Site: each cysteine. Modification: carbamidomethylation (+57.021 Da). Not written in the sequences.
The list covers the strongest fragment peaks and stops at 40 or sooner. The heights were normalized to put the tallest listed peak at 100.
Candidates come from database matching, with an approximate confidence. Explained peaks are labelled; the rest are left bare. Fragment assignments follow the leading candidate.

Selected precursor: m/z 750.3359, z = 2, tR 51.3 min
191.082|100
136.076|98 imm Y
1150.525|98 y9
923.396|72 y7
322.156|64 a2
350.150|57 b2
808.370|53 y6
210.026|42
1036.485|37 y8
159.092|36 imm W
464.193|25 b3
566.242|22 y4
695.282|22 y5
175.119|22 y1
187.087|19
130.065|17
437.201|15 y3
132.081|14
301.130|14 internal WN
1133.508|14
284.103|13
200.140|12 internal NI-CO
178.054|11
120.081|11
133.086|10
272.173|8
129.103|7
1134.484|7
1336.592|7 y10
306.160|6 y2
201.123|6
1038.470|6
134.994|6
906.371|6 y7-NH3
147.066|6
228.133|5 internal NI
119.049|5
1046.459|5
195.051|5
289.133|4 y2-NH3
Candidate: YWNIDLEEMMR
Assignment confidence: confident, 99%
Molecular formula: C66H98N16O20S2 | Matched intensity: 68% | Bonds covered: 10 of 10 | Protein: Small ribosomal subunit protein uS2c (rps2, P56797) | Protein positions: 5-15 | Order not shown by the fragments: none

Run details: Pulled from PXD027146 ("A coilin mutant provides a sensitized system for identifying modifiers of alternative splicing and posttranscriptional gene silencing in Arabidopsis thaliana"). Derived from Arabidopsis thaliana. Experimental condition: strain: Col-0; material: seedlings; time: 2 weeks old. Enzyme: trypsin. Instrument used: Q Exactive. Fragmentation used: HCD.